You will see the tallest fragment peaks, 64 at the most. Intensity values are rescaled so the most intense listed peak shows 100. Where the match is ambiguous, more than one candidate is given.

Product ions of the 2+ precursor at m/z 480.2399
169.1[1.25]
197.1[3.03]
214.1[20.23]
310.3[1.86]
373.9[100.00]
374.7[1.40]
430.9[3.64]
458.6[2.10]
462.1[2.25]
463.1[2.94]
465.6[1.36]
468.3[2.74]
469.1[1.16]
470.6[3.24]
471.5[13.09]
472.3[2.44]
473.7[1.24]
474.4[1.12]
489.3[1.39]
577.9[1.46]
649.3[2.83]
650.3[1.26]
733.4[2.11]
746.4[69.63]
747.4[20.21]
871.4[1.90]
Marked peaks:
y5: 649.3
y6 +P: 746.4
y6^2: 373.9
y7^2 +N: 430.9
b2 +VN: 214.1
b2-NH3: 197.1
prec-H2O^2: 471.5
y5 isotope: 650.3
y6 isotope: 747.4
Candidate peptides:
  VNPC(+57.02)SLNR [confident, 99%]
Mods: carbamidomethylation on C4 | Calculated mass: 958.4654 Da | Precursor mass error: -0.2 ppm | Share of listed intensity explained: 88% | Bond coverage: 3 of 7 | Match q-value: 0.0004 | Observed mass: 958.465 Da | Stretches of unproven order: C4-R8

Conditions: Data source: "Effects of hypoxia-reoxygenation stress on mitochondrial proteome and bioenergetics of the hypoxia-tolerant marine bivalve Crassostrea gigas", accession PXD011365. Sample species: Magallana gigas. Experimental condition: material: gill mitochondria; extract: phosphoprotein-enriched mitochondrial proteins. For digestion, trypsin was used. Low-resolution MS/MS; allow 0.5 m/z on fragment masses.